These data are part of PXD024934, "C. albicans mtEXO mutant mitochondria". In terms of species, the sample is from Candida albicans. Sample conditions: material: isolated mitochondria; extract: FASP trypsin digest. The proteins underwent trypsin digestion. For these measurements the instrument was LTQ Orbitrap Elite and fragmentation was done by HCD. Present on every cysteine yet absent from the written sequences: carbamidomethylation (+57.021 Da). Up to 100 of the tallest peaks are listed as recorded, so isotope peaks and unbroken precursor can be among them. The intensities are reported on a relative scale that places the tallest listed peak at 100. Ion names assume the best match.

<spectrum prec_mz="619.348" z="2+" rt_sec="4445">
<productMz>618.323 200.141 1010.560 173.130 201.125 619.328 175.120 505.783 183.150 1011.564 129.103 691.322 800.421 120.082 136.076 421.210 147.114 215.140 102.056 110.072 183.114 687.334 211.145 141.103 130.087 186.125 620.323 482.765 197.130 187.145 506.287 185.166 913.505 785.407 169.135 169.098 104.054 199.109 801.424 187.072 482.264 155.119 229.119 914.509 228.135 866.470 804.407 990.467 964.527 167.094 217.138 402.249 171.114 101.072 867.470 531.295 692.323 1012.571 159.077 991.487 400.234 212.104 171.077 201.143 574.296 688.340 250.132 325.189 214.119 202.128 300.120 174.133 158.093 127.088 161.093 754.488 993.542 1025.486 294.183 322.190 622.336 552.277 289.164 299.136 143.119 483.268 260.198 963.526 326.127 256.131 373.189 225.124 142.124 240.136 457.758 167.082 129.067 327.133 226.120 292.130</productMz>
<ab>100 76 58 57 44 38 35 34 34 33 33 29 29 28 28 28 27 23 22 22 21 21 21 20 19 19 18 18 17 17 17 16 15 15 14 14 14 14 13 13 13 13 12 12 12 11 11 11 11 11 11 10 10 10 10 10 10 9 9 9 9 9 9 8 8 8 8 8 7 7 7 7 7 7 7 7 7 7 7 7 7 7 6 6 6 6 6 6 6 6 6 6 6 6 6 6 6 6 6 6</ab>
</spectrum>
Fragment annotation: 175.120 y1 +R, 322.190 y2 +F, 687.334 y5 +NNH, 800.421 y6 +L, 913.505 y7 +L, 1010.560 y8 +P, 505.783 y8^2, 228.135 b2 +NL, 325.189 b3 +P, 158.093 y1-NH3, 200.141 a2, 110.072 H immonium, 120.082 F immonium, 201.143 a2 isotope, 506.287 y8^2 isotope, 688.340 y5 isotope, 801.424 y6 isotope, 914.509 y7 isotope, 1011.564 y8 isotope, 1012.571 y8 2nd isotope
Possible identities:
- NLPLLNNHFR (secure)
Chemical formula: C56H88N18O14
Theoretical neutral mass: 1236.6727 Da
Backbone bonds with an ion: 6 of 9
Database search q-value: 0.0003
Source protein: Large ribosomal subunit protein eL13 (RPL13, O59931)
Measured neutral mass: 1236.681 Da
Order taken from the database: N1-L2, N6-H8